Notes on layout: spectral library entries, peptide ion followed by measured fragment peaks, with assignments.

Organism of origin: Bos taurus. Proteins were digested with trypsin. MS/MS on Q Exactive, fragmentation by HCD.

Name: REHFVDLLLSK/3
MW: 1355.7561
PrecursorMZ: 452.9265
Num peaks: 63
101.1082 2 K immonium
103.0549 4
110.0717 18 H immonium
112.0872 4 R-NH3 immonium
120.0812 100 F immonium
129.1026 22 y_1-H2O
130.0866 14 y_1-NH3
136.0764 1
147.1132 14 y_1
157.1086 2
175.1195 1
181.0974 1
198.1111 13
199.1082 3
199.1806 4 int LL-CO
201.1237 9 int LS
212.1088 8 b_3++
215.1035 2 int VD
216.1347 7 y_2-H2O
217.1192 1 y_2-NH3
219.1498 5 int FV-CO
226.1188 1
227.1033 1
227.1758 5 int LL
229.1185 13 int DL
234.1451 20 y_2
241.1296 3
247.1447 1 int FV
258.1563 2 a_2
269.1237 2 b_2-NH3
271.6454 4
285.6430 9 b_4++
286.1509 11 b_2
314.2078 1 int LLS
321.1797 4
328.1868 6 int VDL
335.1777 3 b_5++
342.2026 8 int DLL
347.2297 8 y_3
362.1717 2 int FVD
378.1886 2
392.6908 34 b_6++
395.2156 14 a_3
405.2000 3 b_3-H2O
406.1854 2 b_3-NH3
413.2768 1
423.2104 50 b_3
435.2360 3
441.2722 1 int VDLL
447.2606 1
449.2335 3 b_7++
460.3133 4 y_4
542.2828 6 a_4
570.2797 10 b_4
573.3972 2 y_5
641.3578 1
669.3516 2 b_5
688.4247 5 y_6
784.3753 17 b_6
787.4966 3 y_7
897.4591 6 b_7
982.5490 2 a_8
1010.5468 2 b_8
Probability: 0.99

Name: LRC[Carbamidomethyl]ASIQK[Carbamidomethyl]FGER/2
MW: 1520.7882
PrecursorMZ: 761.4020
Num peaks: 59
110.0717 26
112.0872 17 R-NH3 immonium
113.0710 14
115.0868 17
120.0810 11 F immonium
129.1028 59
130.0979 9
131.1178 10
133.0434 21 C(cam) immonium
139.1891 9
141.0629 9
141.1022 19
158.0925 18 y_1-NH3
175.1194 100 y_1
178.0650 17
211.1448 13
246.1309 10
253.1661 83 b_2-NH3
270.1917 31 b_2
274.1220 20
321.0684 11
338.2427 11
361.1832 16 y_3
373.1934 14
374.1922 10
413.1959 12 b_3-NH3
488.9246 13
508.2526 24 y_4
561.2452 10
633.3441 12
673.3903 14
696.3457 19 y_11-NH3++
711.8772 11
712.3787 19
715.8742 20
717.3801 14
731.3819 14
732.8869 49
736.3552 13
743.8859 16
744.3800 26
744.8742 29
746.3931 15
752.3873 14 precursor-H2O++
752.8885 72 precursor-NH3++
818.4393 33
821.4276 22 y_6
829.4342 24 b_7
840.4634 14
889.0596 12
964.5193 26
1014.5495 21 b_8
1021.5476 29 y_8
1092.5807 24 y_9
1139.4958 12
1252.6046 34 y_10
1347.6942 26 b_11
1365.7123 17
1574.6202 12
Probability: 0.90

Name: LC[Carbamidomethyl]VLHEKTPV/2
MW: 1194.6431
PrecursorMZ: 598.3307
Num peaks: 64
83.0612 2
84.0452 4 E-H2O immonium
84.0815 11 K-NH3 immonium
86.0972 43 L/I immonium
102.0556 2 E immonium
110.0717 22 H immonium
116.0170 2
116.0710 2
120.0811 5
129.1027 10
131.1183 24
133.0436 4 C(cam) immonium
136.0760 4
153.1024 2
157.1339 7
166.0619 2
169.1341 4
171.1128 3 int TP-CO
183.1137 3
199.1078 4 int TP
215.1394 100 y_2
223.1557 3 int LH-CO
232.1128 7 int C[Carbamidomethyl]V-CO
239.1146 3 int HE-CO
240.1351 5 int EK-H2O
244.1660 3
246.1274 8 a_2
249.0994 2 int HE-H2O
251.1506 8 int LH
257.0958 5
258.1458 2 int EK
260.1071 4 int C[Carbamidomethyl]V
267.1089 13 int HE
274.1222 29 b_2
282.1815 11
298.1767 2 y_3-H2O
316.1872 7 y_3
350.2203 5 int VLH
355.6966 2 y_6++
359.1887 3
373.1910 12 b_3
380.1907 5 int LHE
395.2043 9 int HEK
434.7226 2
460.2342 6
478.2418 2
479.2616 4 int VLHE
496.2503 4 int HEKT
508.2892 2 int LHEK
573.3205 3 y_5
595.3388 5 a_5
607.3596 3
609.3375 3
623.3303 6 b_5
639.2924 3
672.3871 3
708.4043 4
710.3829 2 y_6
752.3752 8 b_6
767.3903 2
880.4691 3 b_7
937.5133 3
945.5034 4
981.5085 2 b_8
Probability: 0.99